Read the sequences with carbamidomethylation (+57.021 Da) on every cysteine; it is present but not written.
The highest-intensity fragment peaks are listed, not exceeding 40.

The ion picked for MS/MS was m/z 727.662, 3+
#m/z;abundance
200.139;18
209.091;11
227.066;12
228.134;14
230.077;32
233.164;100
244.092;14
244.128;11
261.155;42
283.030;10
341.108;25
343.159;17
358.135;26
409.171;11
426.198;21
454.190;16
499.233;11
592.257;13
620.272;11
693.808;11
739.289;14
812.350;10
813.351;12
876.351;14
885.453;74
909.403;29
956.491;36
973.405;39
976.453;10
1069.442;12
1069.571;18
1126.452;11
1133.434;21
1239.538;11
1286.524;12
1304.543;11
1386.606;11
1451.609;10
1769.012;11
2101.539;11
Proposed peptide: FIQDNIFGICPHM[+15.9949]TDDNK
How sure: 90%
Modifications: oxidation on M13; Formula: C94H141N25O31S2; Explained intensity: 42%; Backbone bonds with an ion: 5 of 17; Residues whose order the peaks leave open: F1-I9, T14-K18
Annotation:
- y(5), 592.257
- y(6), 739.289
- y(7), 876.351
- y(8), 973.405
- y(9), 1133.434
- y(2)-NH3, 244.128
- y(7)-CH4SO, 812.350
- y(8)-CH4SO, 909.403
- y(9)-CH4SO, 1069.442
- y(11)-CH4SO, 1239.538
- y(11)-NH3, 1286.524
- y(12)-CH4SO, 1386.606
- a(2), 233.164
- int(DNI), 343.159
- int(QDN), 358.135

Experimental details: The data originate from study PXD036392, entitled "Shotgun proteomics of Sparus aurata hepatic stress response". Sample: Sparus aurata. Sample details: material: liver; trial: net handling; time: 45 days. Digested with trypsin. Mass spectrometer: Q Exactive.